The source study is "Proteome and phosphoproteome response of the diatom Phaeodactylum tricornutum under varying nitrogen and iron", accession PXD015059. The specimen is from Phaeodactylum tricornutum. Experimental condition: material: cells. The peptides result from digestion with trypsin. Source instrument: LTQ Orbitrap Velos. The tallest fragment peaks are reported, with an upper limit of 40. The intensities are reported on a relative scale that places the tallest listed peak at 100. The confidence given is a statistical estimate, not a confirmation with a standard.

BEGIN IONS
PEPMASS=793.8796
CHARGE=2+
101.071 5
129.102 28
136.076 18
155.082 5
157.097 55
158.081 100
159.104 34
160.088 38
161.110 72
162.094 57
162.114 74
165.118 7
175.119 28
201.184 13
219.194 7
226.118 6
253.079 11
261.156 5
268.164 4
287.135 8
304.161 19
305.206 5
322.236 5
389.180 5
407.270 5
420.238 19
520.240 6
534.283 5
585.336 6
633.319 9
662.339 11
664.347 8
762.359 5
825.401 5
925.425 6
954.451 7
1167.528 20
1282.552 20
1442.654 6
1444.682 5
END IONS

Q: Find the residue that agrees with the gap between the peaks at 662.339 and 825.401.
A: The residue matching the gap of 163.062 is tyrosine (Y), residue mass 163.063.

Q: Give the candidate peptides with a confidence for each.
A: {"[+304.2054]-DNQYELSEER": 0.99}

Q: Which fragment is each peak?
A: 175.119 is y1, 304.161 is y2, 520.240 is y4, 633.319 is y5, 762.359 is y6, 925.425 is y7, 1167.528 is y9, 420.238 is b1, 534.283 is b2, 662.339 is b3, 825.401 is b4, 954.451 is b5, 287.135 is y2-NH3, 101.071 is Imm-Q, 136.076 is Imm-Y

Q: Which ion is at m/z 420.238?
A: m/z: 420.238 | Ion: b1 | Description: the first residue (D), charge 1+